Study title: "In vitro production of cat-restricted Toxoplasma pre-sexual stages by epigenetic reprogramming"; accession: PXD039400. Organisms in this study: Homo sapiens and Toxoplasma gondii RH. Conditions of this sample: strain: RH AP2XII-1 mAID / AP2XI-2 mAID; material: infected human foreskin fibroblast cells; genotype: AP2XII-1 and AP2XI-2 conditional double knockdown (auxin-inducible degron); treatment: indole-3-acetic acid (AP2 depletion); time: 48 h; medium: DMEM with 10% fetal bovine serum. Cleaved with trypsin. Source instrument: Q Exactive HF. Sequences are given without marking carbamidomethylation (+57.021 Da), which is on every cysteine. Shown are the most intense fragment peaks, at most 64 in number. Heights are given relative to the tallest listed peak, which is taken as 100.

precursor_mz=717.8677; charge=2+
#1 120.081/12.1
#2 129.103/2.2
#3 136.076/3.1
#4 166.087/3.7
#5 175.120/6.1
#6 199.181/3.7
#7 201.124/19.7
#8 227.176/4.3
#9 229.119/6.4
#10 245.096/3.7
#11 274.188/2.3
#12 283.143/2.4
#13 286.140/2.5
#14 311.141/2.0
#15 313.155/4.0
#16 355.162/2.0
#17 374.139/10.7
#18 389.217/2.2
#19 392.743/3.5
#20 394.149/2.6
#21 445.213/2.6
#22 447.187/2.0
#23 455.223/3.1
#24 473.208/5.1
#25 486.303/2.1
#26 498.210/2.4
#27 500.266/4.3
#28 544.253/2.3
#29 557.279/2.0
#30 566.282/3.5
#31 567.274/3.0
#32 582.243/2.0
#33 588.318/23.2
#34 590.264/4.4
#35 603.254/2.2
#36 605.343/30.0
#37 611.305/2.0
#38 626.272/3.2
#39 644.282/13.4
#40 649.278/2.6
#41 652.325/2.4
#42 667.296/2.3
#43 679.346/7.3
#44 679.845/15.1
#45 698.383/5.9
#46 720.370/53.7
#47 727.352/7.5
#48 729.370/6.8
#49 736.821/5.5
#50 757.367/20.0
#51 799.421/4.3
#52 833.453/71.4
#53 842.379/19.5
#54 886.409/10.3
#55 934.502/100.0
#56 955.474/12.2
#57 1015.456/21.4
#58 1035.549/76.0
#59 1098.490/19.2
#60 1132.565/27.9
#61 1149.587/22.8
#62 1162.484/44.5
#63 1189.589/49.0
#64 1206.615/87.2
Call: DLGNTTLDW[+31.9898]IVR - very likely, 90%
Mods: dioxidation on W9; Chemical formula: C62H99N17O22; Theoretical neutral mass: 1433.7151 Da; Precursor mass error: +4.0 ppm; Intensity explained: 64%; Neutral mass: 1433.721 Da; Order not fixed by the main ion series: D1-L2, W9-I10
Assigned peaks: 175.120 y1 | 201.124 a2 | 229.119 b2 | 274.188 y2 | 286.140 b3 | 447.187 int(LDW[+31.9898]) | 588.318 y4-NH3 | 605.343 y4 | 720.370 y5 | 833.453 y6 | 934.502 y7 | 1035.549 y8 | 1132.565 y9-NH3 | 1149.587 y9 | 1189.589 y10-NH3 | 1206.615 y10